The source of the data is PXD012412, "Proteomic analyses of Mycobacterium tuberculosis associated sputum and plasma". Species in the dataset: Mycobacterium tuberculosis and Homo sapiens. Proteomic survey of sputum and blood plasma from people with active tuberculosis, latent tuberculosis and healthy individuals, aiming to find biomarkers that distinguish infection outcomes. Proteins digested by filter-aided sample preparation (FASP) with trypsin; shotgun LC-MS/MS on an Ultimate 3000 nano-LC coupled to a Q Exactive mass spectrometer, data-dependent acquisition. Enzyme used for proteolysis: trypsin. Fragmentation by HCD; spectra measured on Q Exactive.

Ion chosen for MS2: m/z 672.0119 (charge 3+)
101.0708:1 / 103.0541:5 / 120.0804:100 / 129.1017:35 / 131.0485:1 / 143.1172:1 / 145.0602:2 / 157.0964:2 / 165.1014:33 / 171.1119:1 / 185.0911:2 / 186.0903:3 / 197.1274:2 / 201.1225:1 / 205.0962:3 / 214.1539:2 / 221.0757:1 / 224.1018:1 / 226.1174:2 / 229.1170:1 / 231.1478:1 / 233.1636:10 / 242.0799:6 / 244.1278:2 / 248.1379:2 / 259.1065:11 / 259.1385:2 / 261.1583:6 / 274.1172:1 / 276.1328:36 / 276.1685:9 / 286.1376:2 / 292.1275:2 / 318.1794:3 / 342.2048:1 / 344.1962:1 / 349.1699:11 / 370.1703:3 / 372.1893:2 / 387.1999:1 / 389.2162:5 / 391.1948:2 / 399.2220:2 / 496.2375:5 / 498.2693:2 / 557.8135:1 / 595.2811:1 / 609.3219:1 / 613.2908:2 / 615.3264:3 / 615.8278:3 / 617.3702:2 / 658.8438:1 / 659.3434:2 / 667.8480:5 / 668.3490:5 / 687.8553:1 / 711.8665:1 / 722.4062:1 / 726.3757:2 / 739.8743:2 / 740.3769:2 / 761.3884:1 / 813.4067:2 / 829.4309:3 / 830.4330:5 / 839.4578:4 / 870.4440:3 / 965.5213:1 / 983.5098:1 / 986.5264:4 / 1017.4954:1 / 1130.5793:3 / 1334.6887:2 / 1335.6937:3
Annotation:
276.1685  y2
617.3702  y5
259.1385  y2-NH3
244.1278  y4-NH3^2
101.0708  imm. Q
Candidate sequences:
1. VVGQVNVEMDATPGIDLTR	0.35
Neutral mass: 2013.014 Da